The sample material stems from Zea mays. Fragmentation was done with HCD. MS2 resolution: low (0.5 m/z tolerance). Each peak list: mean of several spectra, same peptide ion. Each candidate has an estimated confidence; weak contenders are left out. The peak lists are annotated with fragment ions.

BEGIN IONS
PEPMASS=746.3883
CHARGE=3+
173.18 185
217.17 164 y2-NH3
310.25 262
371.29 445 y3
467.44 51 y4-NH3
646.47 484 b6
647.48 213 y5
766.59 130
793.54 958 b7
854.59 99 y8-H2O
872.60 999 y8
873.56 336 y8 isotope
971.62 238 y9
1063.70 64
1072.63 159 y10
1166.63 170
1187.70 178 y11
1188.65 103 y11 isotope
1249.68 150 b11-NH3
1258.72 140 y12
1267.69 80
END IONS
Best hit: YRGGLVFWADTVGAPYIHSK (99%)
Molecular formula: C106H153N27O27
Monoisotopic mass: 2236.1429 Da
Intensity explained: 84%
Cleavages seen: 9 of 19
Residues the ladder does not order: Y1-V6, G13-P15, Y16-I17, H18-K20